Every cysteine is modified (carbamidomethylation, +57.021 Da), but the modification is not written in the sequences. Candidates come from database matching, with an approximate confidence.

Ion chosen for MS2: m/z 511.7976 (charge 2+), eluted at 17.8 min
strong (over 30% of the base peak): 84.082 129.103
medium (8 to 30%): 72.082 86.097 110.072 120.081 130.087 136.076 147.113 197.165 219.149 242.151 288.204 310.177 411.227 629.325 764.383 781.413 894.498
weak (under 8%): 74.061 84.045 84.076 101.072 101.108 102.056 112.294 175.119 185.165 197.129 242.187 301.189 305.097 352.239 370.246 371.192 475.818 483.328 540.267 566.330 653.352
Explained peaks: 147.11 -> y1 +K, 310.18 -> y2 +Y, 411.23 -> y3 +T, 540.27 -> y4 +E, 653.35 -> y5 +I, 781.41 -> y6 +Q, 894.50 -> y7 +L, 242.19 -> b2 +KL, 370.25 -> b3 +Q, 483.33 -> b4 +I, 129.10 -> y1-H2O, 130.09 -> y1-NH3, 764.38 -> y6-NH3, 352.24 -> b3-H2O, 101.11 -> a1, 371.19 -> int(QIE), 74.06 -> imm T, 84.05 -> imm E-H2O, 84.08 -> imm K-NH3, 86.10 -> imm L/I, 101.07 -> imm Q, 102.06 -> imm E, 136.08 -> imm Y
Rank 1: KLQIETYK [high]
Modifications: none; Elemental formula: C47H79N11O14; Theoretical neutral mass: 1021.5808 Da; Mass error: -0.1 ppm; Matched intensity: 73%; Precursor neutral mass: 1021.581 Da; Residues the ladder does not order: none

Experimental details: Organism of origin: Sordaria macrospora. Experimental condition: genotype: wild type; medium: SWG medium. Protein cleavage by trypsin. Peptides were fragmented with HCD and the spectra were recorded on Q Exactive HF.